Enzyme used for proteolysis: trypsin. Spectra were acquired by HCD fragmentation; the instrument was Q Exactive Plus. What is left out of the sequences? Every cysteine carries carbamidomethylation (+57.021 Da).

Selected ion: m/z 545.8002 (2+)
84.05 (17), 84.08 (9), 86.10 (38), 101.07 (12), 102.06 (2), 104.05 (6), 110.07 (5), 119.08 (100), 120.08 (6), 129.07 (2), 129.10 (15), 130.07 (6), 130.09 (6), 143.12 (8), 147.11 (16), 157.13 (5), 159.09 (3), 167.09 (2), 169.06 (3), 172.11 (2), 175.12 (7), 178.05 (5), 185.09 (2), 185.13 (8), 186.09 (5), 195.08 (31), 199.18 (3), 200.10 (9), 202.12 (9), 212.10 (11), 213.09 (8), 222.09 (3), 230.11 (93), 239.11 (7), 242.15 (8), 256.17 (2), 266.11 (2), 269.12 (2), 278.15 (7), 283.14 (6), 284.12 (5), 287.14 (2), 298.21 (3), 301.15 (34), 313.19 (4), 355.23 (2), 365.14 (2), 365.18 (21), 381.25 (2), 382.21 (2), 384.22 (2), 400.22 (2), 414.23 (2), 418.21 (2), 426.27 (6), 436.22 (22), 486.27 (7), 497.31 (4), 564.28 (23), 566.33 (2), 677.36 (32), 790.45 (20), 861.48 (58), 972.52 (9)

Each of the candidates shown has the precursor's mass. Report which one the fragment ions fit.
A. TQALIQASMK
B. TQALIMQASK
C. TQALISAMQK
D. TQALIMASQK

Result: A, TQALIQASMK.

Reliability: almost certain
Fragment assignments: Imm-Q-NH3 = 84.05; Imm-K-NH3 = 84.08; Imm-L/I = 86.10; Imm-Q = 101.07; Imm-M = 104.05; y1-H2O = 129.10; y1-NH3 = 130.09; y1 = 147.11; internal-AL-CO = 157.13; internal-QA-CO = 172.11; internal-AL = 185.13; internal-QA = 200.10; a2 = 202.12; b2-H2O = 212.10; b2-NH3 = 213.09; b2 = 230.11; internal-IQ = 242.15; internal-QAS-H2O = 269.12; y2 = 278.15; b3-H2O = 283.14; b3-NH3 = 284.12; internal-QAS = 287.14; internal-ALI = 298.21; b3 = 301.15; internal-QAL = 313.19; internal-LIQ = 355.23; y3 = 365.18; internal-IQAS = 400.22; b4 = 414.23; y4-H2O = 418.21; internal-QALI = 426.27; y4 = 436.22; y9-H2O²⁺ = 486.27; y5 = 564.28; y6 = 677.36; y7 = 790.45; y8 = 861.48; y9-NH3 = 972.52